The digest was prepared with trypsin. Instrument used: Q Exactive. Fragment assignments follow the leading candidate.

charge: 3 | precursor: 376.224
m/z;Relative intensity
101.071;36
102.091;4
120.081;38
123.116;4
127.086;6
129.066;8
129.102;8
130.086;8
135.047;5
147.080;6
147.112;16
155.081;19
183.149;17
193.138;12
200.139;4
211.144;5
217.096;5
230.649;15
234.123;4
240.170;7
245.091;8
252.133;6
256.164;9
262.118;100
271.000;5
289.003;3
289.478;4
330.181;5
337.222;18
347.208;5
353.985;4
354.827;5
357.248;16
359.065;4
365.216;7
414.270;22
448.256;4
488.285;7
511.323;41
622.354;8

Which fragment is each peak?
| m/z | ion |
|---|---|
| 101.071 | imm Q |
| 120.081 | imm F |
| 127.086 | int(PG-CO) |
| 129.102 | y1-H2O |
| 130.086 | y1-NH3 |
| 147.112 | y1 |
| 155.081 | int(PG) |
| 183.149 | int(PI-CO) |
| 211.144 | int(PI) |
| 234.123 | a2 |
| 245.091 | b2-NH3 |
| 252.133 | int(PGP) |
| 256.164 | y5^2+ |
| 262.118 | b2 |
| 347.208 | a3 |
| 357.248 | y3 |
| 365.216 | int(PGPI) |
| 414.270 | y4 |
| 488.285 | b4 |
| 511.323 | y5 |
| 622.354 | y6-NH3 |

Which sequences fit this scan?
FNIIQPGPIK (prob. 99%)

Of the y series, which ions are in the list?
y1, y3, y4 and y5.

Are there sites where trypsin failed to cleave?
No site was missed.